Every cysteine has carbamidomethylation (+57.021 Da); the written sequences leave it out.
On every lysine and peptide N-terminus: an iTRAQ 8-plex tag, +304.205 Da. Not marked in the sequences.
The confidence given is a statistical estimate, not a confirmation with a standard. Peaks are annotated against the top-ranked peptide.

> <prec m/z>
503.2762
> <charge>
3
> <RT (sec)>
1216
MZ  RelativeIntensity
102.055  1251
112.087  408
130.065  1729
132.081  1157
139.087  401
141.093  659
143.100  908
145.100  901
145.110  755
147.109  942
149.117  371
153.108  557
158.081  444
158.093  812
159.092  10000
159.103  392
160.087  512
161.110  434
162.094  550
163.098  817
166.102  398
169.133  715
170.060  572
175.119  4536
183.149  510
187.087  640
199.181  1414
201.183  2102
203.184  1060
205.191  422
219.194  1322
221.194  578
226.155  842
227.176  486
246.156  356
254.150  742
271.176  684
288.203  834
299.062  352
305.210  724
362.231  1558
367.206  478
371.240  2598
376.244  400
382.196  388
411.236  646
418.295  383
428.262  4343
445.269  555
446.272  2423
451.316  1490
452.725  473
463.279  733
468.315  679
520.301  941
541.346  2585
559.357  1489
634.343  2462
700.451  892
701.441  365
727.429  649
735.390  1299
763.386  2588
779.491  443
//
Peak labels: imm W 159.092 | y1 175.119 | y4-H2O 428.262 | y3-H2O 371.240 | b5 763.386 | y5-H2O 541.346 | b4 634.343 | y4 446.272 | b1 362.231 | y5 559.357 | a5 735.390 | imm E 102.055 | b3 520.301 | y2 288.203 | y1-NH3 158.093 | b2 463.279 | cleaved tag 305.210 | y2-NH3 271.176 | y6-H2O 727.429 | b2-H2O 445.269 | imm R-NH3 112.087
Top candidate: GTGNEWIGTLR, firm
Modifications: only the fixed ones | Monoisotopic mass: 1506.8097 Da | Precursor error: -2.0 ppm | Intensity explained: 59% | Bonds covered: 9 of 10 | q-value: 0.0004 | Source protein: Porin type major outer membrane protein (MAE_06090, B0JPC0) | Protein's organism: Microcystis aeruginosa | Observed mass: 1506.807 Da | Order taken from the database: G8-T9

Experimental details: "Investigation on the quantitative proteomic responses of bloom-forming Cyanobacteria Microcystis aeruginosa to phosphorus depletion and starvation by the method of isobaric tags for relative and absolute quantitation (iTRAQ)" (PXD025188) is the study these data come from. The biological material was derived from Microcystis aeruginosa. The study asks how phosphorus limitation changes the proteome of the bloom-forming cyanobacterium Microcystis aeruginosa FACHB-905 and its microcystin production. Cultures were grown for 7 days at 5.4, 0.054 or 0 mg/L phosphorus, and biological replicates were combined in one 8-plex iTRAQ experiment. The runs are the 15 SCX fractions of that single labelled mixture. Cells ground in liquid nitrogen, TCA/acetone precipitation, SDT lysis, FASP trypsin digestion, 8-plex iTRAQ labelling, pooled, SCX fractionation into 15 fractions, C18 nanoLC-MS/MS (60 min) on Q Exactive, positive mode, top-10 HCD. Proteins were proteolysed with trypsin. Spectra were recorded on Q Exactive HF using HCD fragmentation.